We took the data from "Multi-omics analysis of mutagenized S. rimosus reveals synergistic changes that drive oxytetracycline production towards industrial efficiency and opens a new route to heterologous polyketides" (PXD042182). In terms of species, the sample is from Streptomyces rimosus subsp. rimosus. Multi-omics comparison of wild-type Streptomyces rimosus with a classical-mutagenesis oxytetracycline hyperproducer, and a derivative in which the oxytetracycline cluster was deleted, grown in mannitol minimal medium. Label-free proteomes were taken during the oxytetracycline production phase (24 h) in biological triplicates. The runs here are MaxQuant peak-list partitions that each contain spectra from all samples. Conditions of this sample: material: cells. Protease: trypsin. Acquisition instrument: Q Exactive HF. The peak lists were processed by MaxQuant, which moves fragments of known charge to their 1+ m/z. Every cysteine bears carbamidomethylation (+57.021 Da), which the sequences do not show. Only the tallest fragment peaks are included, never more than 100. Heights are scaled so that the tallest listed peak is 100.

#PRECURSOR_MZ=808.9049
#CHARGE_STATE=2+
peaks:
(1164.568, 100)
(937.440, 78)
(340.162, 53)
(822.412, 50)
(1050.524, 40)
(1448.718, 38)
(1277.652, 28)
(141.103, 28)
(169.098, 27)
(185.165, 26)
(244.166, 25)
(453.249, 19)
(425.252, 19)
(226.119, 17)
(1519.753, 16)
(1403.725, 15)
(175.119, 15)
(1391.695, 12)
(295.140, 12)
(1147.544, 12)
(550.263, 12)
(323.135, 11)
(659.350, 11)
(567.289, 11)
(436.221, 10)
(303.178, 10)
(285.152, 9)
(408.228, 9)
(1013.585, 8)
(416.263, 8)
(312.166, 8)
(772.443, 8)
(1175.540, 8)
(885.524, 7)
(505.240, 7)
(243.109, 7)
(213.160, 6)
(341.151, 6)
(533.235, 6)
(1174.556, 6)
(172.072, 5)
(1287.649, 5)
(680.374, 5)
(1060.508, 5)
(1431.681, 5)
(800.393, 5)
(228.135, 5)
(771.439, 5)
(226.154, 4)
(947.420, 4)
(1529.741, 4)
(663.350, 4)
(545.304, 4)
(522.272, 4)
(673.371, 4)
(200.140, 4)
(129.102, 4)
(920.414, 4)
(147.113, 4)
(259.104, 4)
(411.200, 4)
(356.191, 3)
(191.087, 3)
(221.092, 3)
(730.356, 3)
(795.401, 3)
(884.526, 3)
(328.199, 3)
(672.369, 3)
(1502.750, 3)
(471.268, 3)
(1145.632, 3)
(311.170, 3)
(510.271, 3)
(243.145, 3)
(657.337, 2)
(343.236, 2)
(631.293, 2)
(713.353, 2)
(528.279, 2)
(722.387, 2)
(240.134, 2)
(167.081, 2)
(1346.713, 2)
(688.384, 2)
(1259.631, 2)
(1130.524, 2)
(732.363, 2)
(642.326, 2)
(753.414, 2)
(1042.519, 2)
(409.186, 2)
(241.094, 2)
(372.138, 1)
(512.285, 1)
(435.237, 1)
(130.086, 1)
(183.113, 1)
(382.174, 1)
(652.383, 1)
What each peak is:
141.10: a2
169.10: b2
172.07: int. GN
175.12: y1
200.14: int. NI-CO
226.12: b3
228.14: int. NI
243.11: int. AGN
303.18: y2
312.17: a4
323.14: b4-NH3
340.16: b4
356.19: int. AGNI
416.26: y3
425.25: a5
435.24: b5-H2O
436.22: b5-NH3
453.25: b5
528.28: y4-NH3
545.30: y4
550.26: b6-NH3
567.29: b6
642.33: y5-NH3
652.38: a7
659.35: y5
663.35: b7-NH3
680.37: b7
795.40: b8
800.39: parent-NH3 2+
822.41: y6
920.41: y7-NH3
937.44: y7
1050.52: y8
1147.54: y9-NH3
1164.57: y9
1259.63: y10-H2O
1277.65: y10
1391.70: y11
1431.68: y12-NH3
1448.72: y12
1519.75: y13
Matches:
1) PAGNINIDYNEIQR: 99%
PTMs: none
Molecular formula: C69H109N21O24
Calculated monoisotopic mass: 1615.7954 Da
Backbone bonds with an ion: 13 of 13
Species: Streptomyces rimosus
Residues whose order the peaks leave open: none